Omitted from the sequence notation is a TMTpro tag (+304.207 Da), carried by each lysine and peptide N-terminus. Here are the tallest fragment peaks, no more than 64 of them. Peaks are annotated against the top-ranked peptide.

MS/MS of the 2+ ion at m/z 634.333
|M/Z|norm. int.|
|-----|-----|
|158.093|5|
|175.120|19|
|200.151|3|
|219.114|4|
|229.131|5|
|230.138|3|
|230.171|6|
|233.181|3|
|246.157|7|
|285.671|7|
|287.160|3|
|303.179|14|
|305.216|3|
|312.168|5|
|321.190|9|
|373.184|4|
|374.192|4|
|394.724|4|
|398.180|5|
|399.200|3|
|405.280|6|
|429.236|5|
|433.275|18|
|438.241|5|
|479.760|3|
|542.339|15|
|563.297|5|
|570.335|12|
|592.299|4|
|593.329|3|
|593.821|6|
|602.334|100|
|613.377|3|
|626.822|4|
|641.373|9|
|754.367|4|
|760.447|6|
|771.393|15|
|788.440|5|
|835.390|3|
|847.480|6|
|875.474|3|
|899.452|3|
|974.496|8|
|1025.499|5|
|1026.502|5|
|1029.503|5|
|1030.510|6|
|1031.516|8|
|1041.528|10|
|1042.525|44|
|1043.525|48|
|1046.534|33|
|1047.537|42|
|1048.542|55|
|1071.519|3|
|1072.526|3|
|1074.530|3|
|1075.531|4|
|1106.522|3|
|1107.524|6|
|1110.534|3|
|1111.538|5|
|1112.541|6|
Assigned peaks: 175.120 (y1), 246.157 (y2), 835.390 (y7), 433.275 (b1), 570.335 (b2), 641.373 (b3), 788.440 (b4), 394.724 (b4++), 875.474 (b5), 438.241 (b5++), 158.093 (y1-NH3), 229.131 (y2-NH3), 563.297 (y5-CH4SO), 771.393 (y7-CH4SO), 429.236 (b5-H2O++), 1075.531 (b7-H2O), 405.280 (a1), 542.339 (a2), 613.377 (a3), 760.447 (a4), 847.480 (a5), 602.334 (parent-CH4SO++), 305.216 (cleaved tag)
Top hit: QHAFSM[Oxidation]AR
Estimated confidence: high, 99%
Formula: C48[13C]7H87N15[15N]2O15S | Calculated mass: 1266.6464 Da | Intensity explained: 40% | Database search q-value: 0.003 | Source protein: Synapsin-1 (Syn1, O88935) | Residues: 187-194 | Species: Mus musculus | Neutral mass: 1266.651 Da

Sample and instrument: The sample was obtained from Mus musculus. The study examines how protein solubility changes in the mouse hippocampus during aging, profiling soluble and insoluble protein fractions. Samples from different ages and fractions were labelled with 18-plex TMT, pooled, and fractionated by basic pH reverse phase chromatography, so each run holds all conditions. Experimental condition: run type: fraction series; material: hippocampus; fraction: 40. The digest was prepared with trypsin. Acquired on Orbitrap Exploris 480 with HCD.